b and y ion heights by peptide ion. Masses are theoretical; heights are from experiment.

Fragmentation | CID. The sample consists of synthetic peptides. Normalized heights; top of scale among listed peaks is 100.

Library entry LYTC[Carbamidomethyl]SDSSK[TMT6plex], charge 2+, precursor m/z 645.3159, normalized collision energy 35
277.155 12 = b2, 333.187 1 = y4++, 376.276 38 = y1, 378.202 15 = b3, 456.718 12 = y6++
463.308 45 = y2, 507.242 100 = y7++, 538.233 10 = b4, 550.340 50 = y3, 588.774 24 = y8++
625.265 11 = b5, 665.367 37 = y4, 740.292 20 = b6, 752.399 68 = y5, 827.324 9 = b7
912.429 39 = y6, 914.356 9 = b8, 1013.477 40 = y7

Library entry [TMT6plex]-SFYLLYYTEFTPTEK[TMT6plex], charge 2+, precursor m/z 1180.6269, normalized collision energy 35
376.276 35 = y1, 464.271 7 = b2, 591.316 2 = y8++, 606.366 3 = y3, 627.334 34 = b3
672.848 2 = y9++, 703.419 81 = y4, 740.418 67 = b4, 754.380 2 = y10++, 804.466 33 = y5
810.922 2 = y11++, 853.502 100 = b5, 951.535 54 = y6, 1016.565 82 = b6, 1022.529 19 = y14++
1080.578 57 = y7, 1181.625 2 = y8, 1280.676 4 = b8, 1344.688 62 = y9, 1409.719 21 = b9
1507.752 46 = y10, 1556.787 15 = b10, 1620.836 24 = y11, 1657.835 29 = b11, 1733.920 9 = y12
1754.888 2 = b12, 1896.983 4 = y13, 1984.978 5 = b14

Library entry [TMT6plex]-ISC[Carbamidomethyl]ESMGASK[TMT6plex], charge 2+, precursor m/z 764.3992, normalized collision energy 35
343.254 22 = b1, 376.276 28 = y1, 430.286 8 = b2, 463.308 26 = y2, 534.345 10 = y3
590.317 80 = b3, 591.366 50 = y4, 593.276 2 = y9++, 719.360 44 = b4, 722.407 26 = y5
806.392 20 = b5, 809.439 42 = y6, 937.432 100 = b6, 938.481 78 = y7, 994.453 14 = b7
1065.491 20 = b8, 1098.512 18 = y8, 1152.523 18 = b9, 1185.544 88 = y9

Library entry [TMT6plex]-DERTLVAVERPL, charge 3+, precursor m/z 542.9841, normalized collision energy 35
229.155 9 = y2, 315.674 11 = b3++, 345.197 79 = b1, 366.198 4 = b4++, 385.256 8 = y3
422.740 8 = b5++, 448.782 4 = y8++, 472.274 14 = b6++, 474.240 9 = b2, 499.306 9 = y9++
507.793 11 = b7++, 514.298 17 = y4, 557.327 13 = b8++, 577.356 12 = y10++, 613.367 17 = y5
621.848 27 = b9++, 630.341 7 = b3, 641.878 100 = y11++, 684.404 24 = y6, 699.899 7 = b10++
783.472 11 = y7, 896.556 4 = y8, 997.604 7 = y9